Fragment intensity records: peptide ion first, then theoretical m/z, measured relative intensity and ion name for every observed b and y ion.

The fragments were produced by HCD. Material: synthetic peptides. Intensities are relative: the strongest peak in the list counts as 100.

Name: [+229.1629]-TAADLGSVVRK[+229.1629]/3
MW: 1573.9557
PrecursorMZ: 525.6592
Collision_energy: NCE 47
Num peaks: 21
316.2263 2 y_3++
331.2179 17 b_1+
376.2757 45 y_1+
402.2550 19 b_2+
409.2765 2 y_5++
437.7872 5 y_6++
473.2921 17 b_3+
494.3293 36 y_7++
532.3768 1 y_2+
551.8427 5 y_8++
588.3190 100 b_4+
622.8798 6 y_10++
701.4031 14 b_5+
758.4246 19 b_6+
845.4566 17 b_7+
874.5671 8 y_6+
944.5250 5 b_8+
987.6512 5 y_7+
1043.5934 1 b_9+
1102.6782 2 y_8+
1173.7153 2 y_9+

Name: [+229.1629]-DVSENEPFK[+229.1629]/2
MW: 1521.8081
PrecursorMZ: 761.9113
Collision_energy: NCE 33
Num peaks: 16
345.1971 54 b_1+
376.2757 36 y_1+
444.2656 27 b_2+
523.3442 6 y_2+
531.2976 18 b_3+
620.3969 100 y_3+
660.3402 25 b_4+
749.4395 12 y_4+
774.3831 25 b_5+
863.4824 13 y_5+
903.4257 50 b_6+
992.5250 5 y_6+
1000.4785 3 b_7+
1079.5570 15 y_7+
1147.5469 5 b_8+
1178.6255 7 y_8+

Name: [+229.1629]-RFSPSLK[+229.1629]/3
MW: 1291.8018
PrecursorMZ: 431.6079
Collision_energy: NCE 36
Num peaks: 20
193.6393 20 b_1++
245.1835 2 y_2++
267.1735 8 b_2++
310.6895 13 b_3++
337.2259 10 y_4++
359.2159 3 b_4++
376.2757 100 y_1+
386.2713 12 b_1+
402.7319 17 b_5++
459.2740 7 b_6++
489.3598 52 y_2+
533.3397 4 b_2+
576.3918 59 y_3+
620.3718 5 b_3+
673.4446 32 y_4+
717.4245 2 b_4+
760.4766 8 y_5+
804.4565 10 b_5+
907.5450 5 y_6+
917.5406 6 b_6+

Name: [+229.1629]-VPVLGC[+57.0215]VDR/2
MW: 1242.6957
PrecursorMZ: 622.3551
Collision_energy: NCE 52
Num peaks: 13
175.1190 100 y_1+
290.1459 8 y_2+
329.2386 59 b_1+
389.2143 6 y_3+
426.2914 10 b_2+
525.3598 28 b_3+
549.2449 3 y_4+
606.2664 7 y_5+
638.4438 4 b_4+
695.4653 3 b_5+
719.3505 6 y_6+
818.4189 3 y_7+
915.4717 7 y_8+

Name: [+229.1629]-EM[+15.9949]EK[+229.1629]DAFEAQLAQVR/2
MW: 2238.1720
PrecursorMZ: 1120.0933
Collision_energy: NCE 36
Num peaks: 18
175.1190 40 y_1+
274.1874 5 y_2+
359.2128 25 b_1+
402.2459 10 y_3+
473.2831 10 y_4+
586.3671 5 y_5+
714.4257 10 y_6+
785.4628 45 y_7+
802.9515 25 y_12++
827.4133 10 b_10++
867.4728 10 y_13++
914.5054 10 y_8+
919.4739 5 b_12++
1061.5739 15 y_9+
1107.5757 10 b_5+
1132.6110 100 y_10+
1247.6378 20 y_11+
1604.8958 5 y_12+

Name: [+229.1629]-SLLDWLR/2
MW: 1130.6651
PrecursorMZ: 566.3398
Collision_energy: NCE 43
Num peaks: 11
175.1190 78 y_1+
288.2030 8 y_2+
317.2022 22 b_1+
430.2863 25 b_2+
474.2823 77 y_3+
543.3704 16 b_3+
589.3093 4 y_4+
658.3973 100 b_4+
702.3933 3 y_5+
815.4774 4 y_6+
844.4766 10 b_5+

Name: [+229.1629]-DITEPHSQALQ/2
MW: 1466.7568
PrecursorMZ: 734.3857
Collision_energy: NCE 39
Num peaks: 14
147.0764 13 y_1+
260.1605 5 y_2+
345.1971 36 b_1+
458.2812 21 b_2+
461.7452 32 b_6++
505.2612 26 b_7++
546.2882 6 y_5+
559.3289 27 b_3+
569.2905 10 b_8++
604.8091 7 b_9++
683.3471 1 y_6+
688.3715 100 b_4+
785.4243 22 b_5+
922.4832 3 b_6+

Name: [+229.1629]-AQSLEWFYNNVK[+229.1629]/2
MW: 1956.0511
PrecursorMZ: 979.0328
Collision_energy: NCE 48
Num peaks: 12
301.2073 100 b_1+
376.2757 51 y_1+
429.2659 90 b_2+
475.3441 14 y_2+
516.2979 97 b_3+
589.3871 7 y_3+
629.3820 46 b_4+
703.4300 6 y_4+
758.4246 79 b_5+
866.4933 3 y_5+
944.5039 14 b_6+
1091.5723 4 b_7+

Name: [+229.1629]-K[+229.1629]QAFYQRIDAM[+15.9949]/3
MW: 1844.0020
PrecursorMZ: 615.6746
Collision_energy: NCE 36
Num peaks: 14
166.0532 40 y_1+
237.0903 16 y_2+
294.2177 48 b_1++
358.2470 68 b_2++
393.7655 72 b_3++
467.2997 100 b_4++
548.8314 84 b_5++
587.4281 12 b_1+
612.8607 84 b_6++
690.9113 12 b_7++
804.9667 20 b_9++
840.4853 8 b_10++
912.4244 8 y_7+
1059.4928 8 y_8+

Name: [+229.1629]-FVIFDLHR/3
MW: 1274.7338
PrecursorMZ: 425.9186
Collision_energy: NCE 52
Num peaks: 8
156.5926 3 y_2++
175.1190 35 y_1+
312.1779 10 y_2+
377.2386 100 b_1+
425.2619 10 y_3+
476.3070 24 b_2+
540.2889 3 y_4+
589.3911 2 b_3+

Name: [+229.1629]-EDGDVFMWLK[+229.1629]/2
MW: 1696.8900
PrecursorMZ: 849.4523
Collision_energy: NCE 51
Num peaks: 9
359.2128 15 b_1+
376.2757 12 y_1+
474.2397 25 b_2+
489.3598 6 y_2+
531.2612 6 b_3+
646.2881 100 b_4+
675.4391 2 y_3+
745.3566 17 b_5+
892.4250 9 b_6+

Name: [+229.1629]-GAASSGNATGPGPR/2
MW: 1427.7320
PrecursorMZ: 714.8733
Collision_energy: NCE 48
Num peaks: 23
175.1190 31 y_1+
272.1717 28 y_2+
287.1917 93 b_1+
329.1932 10 y_3+
358.2288 100 b_2+
426.2459 48 y_4+
429.2659 75 b_3+
483.2674 48 y_5+
516.2979 51 b_4+
584.3151 18 y_6+
603.3300 37 b_5+
655.3522 11 y_7+
660.3514 51 b_6+
769.3951 6 y_8+
774.3943 87 b_7+
826.4166 13 y_9+
845.4315 28 b_8+
913.4486 11 y_10+
946.4791 10 b_9+
1000.4807 11 y_11+
1003.5006 11 b_10+
1071.5178 13 y_12+
1142.5549 6 y_13+